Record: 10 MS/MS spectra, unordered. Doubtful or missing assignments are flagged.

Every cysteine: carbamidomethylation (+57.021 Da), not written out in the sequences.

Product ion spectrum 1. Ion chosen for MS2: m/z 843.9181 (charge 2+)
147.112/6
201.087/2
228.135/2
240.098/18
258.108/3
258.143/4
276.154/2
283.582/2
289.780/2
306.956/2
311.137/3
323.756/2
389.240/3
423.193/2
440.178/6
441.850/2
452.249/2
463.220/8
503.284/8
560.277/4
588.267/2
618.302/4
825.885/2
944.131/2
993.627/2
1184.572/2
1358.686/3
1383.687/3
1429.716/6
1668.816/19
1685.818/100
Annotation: 147.112 (y1 +K), 276.154 (y2 +E), 389.240 (y3 +L), 503.284 (y4 +N), 618.302 (y5 +N(+0.98)), 1358.686 (y11), 1429.716 (y12 +A), 258.108 (b2 +EQ), 1184.572 (b10), 258.143 (y2-H2O), 240.098 (b2-H2O), 311.137 (b3-H2O), 440.178 (b4-H2O)
Plausible peptides: {"EQAEINDRLN(+0.98)NLEK": "moderate", "EQAEINDR(+0.98)LNNLEK": "very weak", "EQAEINDRLNN(+0.98)LEK": "very weak"}
The doubt is over which residue is modified.
Protein: Nuclear anchorage protein 1 (anc-1, Q9N4M4)

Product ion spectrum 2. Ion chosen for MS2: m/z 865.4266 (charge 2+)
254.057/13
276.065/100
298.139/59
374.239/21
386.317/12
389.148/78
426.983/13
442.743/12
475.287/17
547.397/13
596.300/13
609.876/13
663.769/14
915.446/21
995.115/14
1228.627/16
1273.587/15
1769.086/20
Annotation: 374.239 (y3 +LNK), 475.287 (y4 +T), 915.446 (y7 +NYY), 1228.627 (y10 +ALE), 276.065 (b2 +DC), 389.148 (b3 +L)
Plausible peptides: {"DCLLALENYYTLNK": "strong"}
Protein: DUF4806 domain-containing protein (C28C12.12, Q95QT5)

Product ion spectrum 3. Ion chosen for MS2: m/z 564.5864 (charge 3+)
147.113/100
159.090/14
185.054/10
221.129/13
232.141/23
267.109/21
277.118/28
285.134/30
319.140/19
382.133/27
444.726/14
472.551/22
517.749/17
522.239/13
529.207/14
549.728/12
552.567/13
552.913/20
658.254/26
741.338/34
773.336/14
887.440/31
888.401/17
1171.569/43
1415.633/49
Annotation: 147.113 (y1 +K), 887.440 (y7), 517.749 (y8++ +F), 1171.569 (y9 +H), 1415.633 (y11 +DE), 472.551 (y11+++), 277.118 (b2 +(+27.99)-TF), 658.254 (b5 +DEH), 773.336 (b12++), 549.728 (b9-NH3++), 267.109 (int. EH), 285.134 (int. HF), 382.133 (int. DEH), 529.207 (int. FDEH), 159.090 (imm(W))
Plausible peptides: {"(+27.99)-TFDEHFPRGEWDK": "very weak", "T(+27.99)FDEHFPRGEWDK": "very weak"}
The doubt is over which residue is modified.

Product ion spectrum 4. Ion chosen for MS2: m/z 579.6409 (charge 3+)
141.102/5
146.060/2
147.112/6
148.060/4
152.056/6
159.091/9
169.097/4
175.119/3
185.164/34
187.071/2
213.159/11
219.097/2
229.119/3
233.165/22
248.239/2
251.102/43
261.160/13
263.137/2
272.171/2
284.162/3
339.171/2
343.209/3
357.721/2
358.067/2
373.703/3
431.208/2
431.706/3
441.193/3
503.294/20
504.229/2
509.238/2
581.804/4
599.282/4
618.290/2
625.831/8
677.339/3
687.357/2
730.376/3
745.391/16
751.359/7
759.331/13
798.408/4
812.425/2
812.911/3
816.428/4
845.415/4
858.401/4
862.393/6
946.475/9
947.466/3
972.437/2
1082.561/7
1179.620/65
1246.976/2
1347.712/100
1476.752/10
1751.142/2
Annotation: 175.119 (y1 +R), 503.294 (y5), 1082.561 (y10), 1179.620 (y11 +P), 625.831 (y12++ +A), 1347.712 (y13 +P), 1476.752 (y14 +E), 261.160 (b2 +IF), 581.804 (y11-NH3++), 233.165 (a2), 141.102 (int. PA-CO), 169.097 (int. PA), 677.339 (int. PPNRPN(+0.98))
Plausible peptides: {"IFEPAPPNRPN(+0.98)GAISR": "strong", "IFEPAPPN(+0.98)RPNGAISR": "very weak"}
The doubt is over which residue is modified.
Protein: Pre-mRNA-splicing factor ATP-dependent RNA helicase ddx-15 (ddx-15, Q20875)

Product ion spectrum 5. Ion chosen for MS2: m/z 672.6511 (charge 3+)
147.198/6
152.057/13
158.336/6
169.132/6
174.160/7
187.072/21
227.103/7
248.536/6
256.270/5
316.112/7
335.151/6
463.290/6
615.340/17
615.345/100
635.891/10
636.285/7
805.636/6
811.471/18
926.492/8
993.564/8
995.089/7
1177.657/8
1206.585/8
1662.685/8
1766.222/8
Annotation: 615.345 (y5), 811.471 (y7 +PV), 926.492 (y8 +D), 187.072 (b2 +GE), 316.112 (b3 +E), 227.103 (int. PE)
Plausible peptides: {"GEELMEDDAVDPVPEITR at M+1": "strong"}
Protein: Transitional endoplasmic reticulum ATPase homolog 1 (cdc-48.1, P54811)

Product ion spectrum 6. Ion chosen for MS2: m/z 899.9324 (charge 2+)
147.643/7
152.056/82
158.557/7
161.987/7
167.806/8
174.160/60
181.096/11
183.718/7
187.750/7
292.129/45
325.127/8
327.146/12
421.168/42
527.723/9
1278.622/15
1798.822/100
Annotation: 1278.622 (y11), 292.129 (b2 +YQ), 421.168 (b3 +E)
Plausible peptides: {"YQEVTTEIEMANIEK at M+1": "weak"}

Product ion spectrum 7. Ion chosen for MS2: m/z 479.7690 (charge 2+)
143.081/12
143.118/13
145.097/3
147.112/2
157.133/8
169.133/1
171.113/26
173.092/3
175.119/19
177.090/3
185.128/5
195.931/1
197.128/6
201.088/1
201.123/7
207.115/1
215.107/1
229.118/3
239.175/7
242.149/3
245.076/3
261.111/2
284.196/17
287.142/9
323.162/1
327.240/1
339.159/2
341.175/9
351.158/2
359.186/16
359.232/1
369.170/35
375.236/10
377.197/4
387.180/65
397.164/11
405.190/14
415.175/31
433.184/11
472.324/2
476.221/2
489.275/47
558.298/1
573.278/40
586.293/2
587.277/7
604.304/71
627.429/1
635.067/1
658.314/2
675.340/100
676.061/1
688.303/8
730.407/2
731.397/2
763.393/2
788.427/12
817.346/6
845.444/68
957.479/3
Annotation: 175.119 (y1 +R), 375.236 (y3 +SI), 489.275 (y4 +N), 604.304 (y5 +N(+0.98)), 675.340 (y6 +A), 788.427 (y7 +L), 845.444 (y8 +G), 171.113 (b2 +LG), 284.196 (b3 +L), 586.293 (y5-H2O), 587.277 (y5-NH3), 658.314 (y6-NH3), 143.118 (a2), 157.133 (int. LA-CO), 185.128 (int. LA), 201.123 (int. SI), 242.149 (int. GLA)
Plausible peptides: {"LGLAN(+0.98)NSIR": "very strong"}
Protein: AMPK1_CBM domain-containing protein (CELE_F46H5.7, H2L049)

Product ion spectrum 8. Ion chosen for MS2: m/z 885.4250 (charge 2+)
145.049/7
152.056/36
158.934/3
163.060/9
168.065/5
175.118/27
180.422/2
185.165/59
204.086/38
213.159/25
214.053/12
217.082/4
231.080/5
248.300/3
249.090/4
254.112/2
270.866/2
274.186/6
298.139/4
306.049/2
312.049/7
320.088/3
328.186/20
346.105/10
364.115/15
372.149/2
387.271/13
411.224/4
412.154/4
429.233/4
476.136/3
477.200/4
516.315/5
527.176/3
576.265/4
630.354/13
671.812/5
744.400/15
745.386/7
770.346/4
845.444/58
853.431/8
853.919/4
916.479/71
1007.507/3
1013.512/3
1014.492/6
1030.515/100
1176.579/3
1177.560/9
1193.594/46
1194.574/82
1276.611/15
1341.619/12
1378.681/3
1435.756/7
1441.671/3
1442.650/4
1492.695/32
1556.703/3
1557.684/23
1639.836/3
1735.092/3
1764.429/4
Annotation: 175.118 (y1 +R), 274.186 (y2 +V), 387.271 (y3 +L), 516.315 (y4 +E), 630.354 (y5 +N), 744.400 (y6 +N), 845.444 (y7 +T), 916.479 (y8 +A), 1194.574 (y10 +YN(+0.98)), 1341.619 (y11 +M(+15.99)), 1442.650 (y12 +T), 1557.684 (y13 +D), 213.159 (b2 +IV), 328.186 (b3 +D), 429.233 (b4 +T), 576.265 (b5 +M(+15.99)), 1013.512 (y9-H2O), 1014.492 (y9-NH3), 1176.579 (y10-H2O), 1177.560 (y10-NH3), 770.346 (y13-H2O++), 411.224 (b4-H2O), 185.165 (a2), 217.082 (int. DT), 231.080 (int. TM(+15.99)-H2O), 249.090 (int. TM(+15.99)), 346.105 (int. DTM(+15.99)-H2O), 364.115 (int. DTM(+15.99)), 412.154 (int. TM(+15.99)Y), 527.176 (int. DTM(+15.99)Y)
Plausible peptides: {"IVDTM(+15.99)YN(+0.98)ATNNELVR": "weak"}

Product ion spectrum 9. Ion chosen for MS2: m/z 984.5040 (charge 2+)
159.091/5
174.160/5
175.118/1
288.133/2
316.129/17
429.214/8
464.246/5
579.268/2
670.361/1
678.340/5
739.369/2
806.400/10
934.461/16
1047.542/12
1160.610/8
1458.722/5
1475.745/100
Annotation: 175.118 (y1 +R), 934.461 (y7), 1047.542 (y8 +I), 1475.745 (y11 +IEW), 1458.722 (y11-NH3), 288.133 (int. EW-CO), 316.129 (int. EW), 429.214 (int. IEW), 159.091 (imm(W))
Plausible peptides: {"LFTMIEWIKEMIEQ(+0.98)R": "weak"}

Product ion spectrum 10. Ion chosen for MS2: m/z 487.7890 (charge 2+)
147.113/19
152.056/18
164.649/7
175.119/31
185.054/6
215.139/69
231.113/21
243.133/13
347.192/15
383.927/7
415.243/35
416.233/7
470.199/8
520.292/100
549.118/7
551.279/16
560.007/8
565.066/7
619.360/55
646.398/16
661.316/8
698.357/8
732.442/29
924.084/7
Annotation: 175.119 (y1 +R), 520.292 (y4 +TML), 619.360 (y5 +V), 732.442 (y6 +I), 243.133 (b2 +EI), 215.139 (a2)
Plausible peptides: {"EIIVTMLR": "moderate", "IELVTMLR": "very weak"}
The evidence is split between these peptides.

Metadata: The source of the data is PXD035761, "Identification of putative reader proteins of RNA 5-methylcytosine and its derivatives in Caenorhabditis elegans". Organism of origin: Caenorhabditis elegans. The proteins were cleaved with trypsin. Note that the instrument was Q Exactive. Where isotope peaks gave a fragment's charge, it was converted to its singly charged m/z.